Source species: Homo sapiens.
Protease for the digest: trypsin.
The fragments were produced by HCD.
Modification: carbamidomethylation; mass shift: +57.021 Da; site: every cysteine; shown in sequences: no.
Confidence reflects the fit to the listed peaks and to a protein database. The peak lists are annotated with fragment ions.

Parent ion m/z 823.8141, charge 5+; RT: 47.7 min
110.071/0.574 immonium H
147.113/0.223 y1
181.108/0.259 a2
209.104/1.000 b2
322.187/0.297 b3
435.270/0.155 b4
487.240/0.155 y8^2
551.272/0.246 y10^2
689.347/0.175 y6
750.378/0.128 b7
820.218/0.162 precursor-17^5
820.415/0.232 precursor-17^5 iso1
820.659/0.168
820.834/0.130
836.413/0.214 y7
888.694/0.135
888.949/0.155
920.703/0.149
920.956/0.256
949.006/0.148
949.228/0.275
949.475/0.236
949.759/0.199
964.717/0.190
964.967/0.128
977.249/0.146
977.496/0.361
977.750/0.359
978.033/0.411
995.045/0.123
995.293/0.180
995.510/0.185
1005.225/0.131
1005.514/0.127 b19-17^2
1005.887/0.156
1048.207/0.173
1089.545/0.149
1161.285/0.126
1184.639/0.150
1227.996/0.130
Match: HALLEADVAAHQDRIDGITIQARQFQDAGHFDAENIK picked at isotope +1 [likely, 65%] / HALLEADVAAHQDRIDGITIQARQFQ(deam)DAGHFDAENIK [long shot, 5%] / HALLEADVAAHQ(deam)DRIDGITIQARQFQDAGHFDAENIK [long shot, 5%] / HALLEADVAAHQDRIDGITIQARQ(deam)FQDAGHFDAENIK [long shot, 5%]
Protein: Spectrin alpha chain, non-erythrocytic 1 (SPTAN1, Q13813)
Protein positions: 720-756
Measured neutral mass: 4114.034 Da (M+1 peak)